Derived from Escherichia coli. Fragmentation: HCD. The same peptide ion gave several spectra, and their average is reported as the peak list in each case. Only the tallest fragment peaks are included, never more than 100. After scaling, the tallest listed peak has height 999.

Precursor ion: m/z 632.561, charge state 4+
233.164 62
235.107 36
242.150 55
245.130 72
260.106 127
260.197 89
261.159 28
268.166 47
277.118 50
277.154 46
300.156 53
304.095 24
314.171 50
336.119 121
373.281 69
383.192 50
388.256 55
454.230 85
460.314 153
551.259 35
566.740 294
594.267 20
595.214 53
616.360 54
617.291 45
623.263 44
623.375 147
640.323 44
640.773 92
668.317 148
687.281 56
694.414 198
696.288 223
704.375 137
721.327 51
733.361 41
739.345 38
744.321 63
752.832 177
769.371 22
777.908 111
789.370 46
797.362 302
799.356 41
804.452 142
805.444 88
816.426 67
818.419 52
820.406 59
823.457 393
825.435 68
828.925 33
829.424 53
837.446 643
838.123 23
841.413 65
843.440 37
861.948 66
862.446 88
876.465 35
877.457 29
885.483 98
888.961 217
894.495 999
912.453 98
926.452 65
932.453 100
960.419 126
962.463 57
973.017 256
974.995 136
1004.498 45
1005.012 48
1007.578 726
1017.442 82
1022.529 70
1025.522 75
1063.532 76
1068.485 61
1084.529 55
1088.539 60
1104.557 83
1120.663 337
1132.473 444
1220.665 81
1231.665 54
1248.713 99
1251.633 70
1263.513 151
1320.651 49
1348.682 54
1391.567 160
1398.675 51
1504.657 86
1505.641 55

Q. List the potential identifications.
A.
- M(ox)VHNGIEYGDM(ox)QLIAEAYSLLK (95%)

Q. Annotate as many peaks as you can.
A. 894.495 -> y8 | 1007.578 -> y9 | 1132.473 -> b10 | 823.457 -> y7 | 1120.663 -> y10 | 797.362 -> b7 | 566.740 -> b10²⁺ | 694.414 -> y6 | 460.314 -> y4 | 668.317 -> b6 | 623.375 -> y5 | 960.419 -> b8 | 336.119 -> internal YGD | 1248.713 -> y11 | 260.197 -> y2 | 805.444 -> y7-H2O | 1017.442 -> b9 | 1063.532 -> y19-H2O²⁺ | 373.281 -> y3 | 1068.485 -> b10-CH4SO | 242.150 -> internal QL | 300.156 -> internal GIE | 314.171 -> internal IAE | 640.323 -> a6 | 733.361 -> b7-CH4SO | 235.107 -> internal AY | 769.371 -> a7

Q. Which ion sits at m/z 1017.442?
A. What appears at m/z 1017.442 is b9, namely the first 9 residues (MVHNGIEYG), charge 1+.

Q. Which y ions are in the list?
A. y2, y3, y4, y5, y6, y7, y8, y9, y10 and y11.

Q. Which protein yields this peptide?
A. 6-phosphogluconate dehydrogenase, decarboxylating (gnd, P00350), residues 184 to 205.